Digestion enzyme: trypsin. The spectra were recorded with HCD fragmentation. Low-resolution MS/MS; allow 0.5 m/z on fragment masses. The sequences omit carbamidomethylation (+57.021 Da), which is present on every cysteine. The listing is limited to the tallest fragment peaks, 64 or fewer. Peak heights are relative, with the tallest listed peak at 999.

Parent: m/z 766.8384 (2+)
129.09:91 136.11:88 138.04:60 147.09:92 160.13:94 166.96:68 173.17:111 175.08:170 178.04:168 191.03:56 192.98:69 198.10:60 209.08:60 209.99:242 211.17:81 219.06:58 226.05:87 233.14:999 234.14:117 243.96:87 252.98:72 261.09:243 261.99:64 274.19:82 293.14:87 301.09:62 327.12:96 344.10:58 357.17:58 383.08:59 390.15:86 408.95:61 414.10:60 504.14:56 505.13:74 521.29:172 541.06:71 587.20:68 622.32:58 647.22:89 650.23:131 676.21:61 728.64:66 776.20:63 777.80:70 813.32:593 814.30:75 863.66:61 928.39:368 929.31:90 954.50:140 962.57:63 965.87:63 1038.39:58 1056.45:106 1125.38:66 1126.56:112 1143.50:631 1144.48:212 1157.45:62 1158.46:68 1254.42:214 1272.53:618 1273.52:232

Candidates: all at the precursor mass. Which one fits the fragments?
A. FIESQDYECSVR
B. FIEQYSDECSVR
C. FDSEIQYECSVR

FIESQDYECSVR, labeled A.

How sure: 0.99
Assigned peaks: 136.11 (immonium Y) | 175.08 (y1) | 233.14 (a2) | 261.09 (b2) | 274.19 (y2) | 390.15 (b3) | 504.14 (y4-NH3) | 521.29 (y4) | 587.20 (b5-H2O) | 650.23 (y5) | 813.32 (y6) | 814.30 (y6 isotope) | 928.39 (y7) | 929.31 (y7 isotope) | 1038.39 (y8-H2O) | 1056.45 (y8) | 1125.38 (y9-H2O) | 1143.50 (y9) | 1144.48 (y9 isotope) | 1254.42 (y10-H2O) | 1272.53 (y10) | 1273.52 (y10 isotope)